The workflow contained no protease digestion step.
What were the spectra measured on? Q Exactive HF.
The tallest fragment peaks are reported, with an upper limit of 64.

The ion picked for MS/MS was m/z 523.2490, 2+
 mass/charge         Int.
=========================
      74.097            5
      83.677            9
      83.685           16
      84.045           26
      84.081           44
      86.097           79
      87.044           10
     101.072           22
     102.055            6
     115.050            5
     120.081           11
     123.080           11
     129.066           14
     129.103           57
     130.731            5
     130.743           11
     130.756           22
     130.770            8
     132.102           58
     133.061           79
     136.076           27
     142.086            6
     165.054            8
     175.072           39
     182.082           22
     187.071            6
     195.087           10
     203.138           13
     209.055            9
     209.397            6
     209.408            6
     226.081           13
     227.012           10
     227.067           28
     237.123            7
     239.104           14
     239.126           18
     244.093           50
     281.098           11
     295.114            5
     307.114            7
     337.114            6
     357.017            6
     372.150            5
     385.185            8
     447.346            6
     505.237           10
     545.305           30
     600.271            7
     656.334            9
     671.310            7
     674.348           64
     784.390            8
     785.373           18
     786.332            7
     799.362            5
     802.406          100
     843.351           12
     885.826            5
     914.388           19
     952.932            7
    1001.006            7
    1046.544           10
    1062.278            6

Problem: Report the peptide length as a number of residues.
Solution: 9 residues long.

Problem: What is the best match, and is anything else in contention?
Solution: DQQEREGAL
Reliability: confident

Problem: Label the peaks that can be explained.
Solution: immonium E-H2O (84.045); immonium L/I (86.097); immonium Q (101.072); immonium E (102.055); int(GA) (129.066); y1 (132.102); int(EG) (187.071); y2 (203.138); b2-H2O (226.081); b2-NH3 (227.067); b2 (244.093); b3 (372.150); y5 (545.305); y6-H2O (656.334); y6 (674.348); y7-H2O (784.390); y7-NH3 (785.373); b6 (786.332); y7 (802.406); b7 (843.351); b8 (914.388)

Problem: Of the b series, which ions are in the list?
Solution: b2, b3, b6, b7 and b8.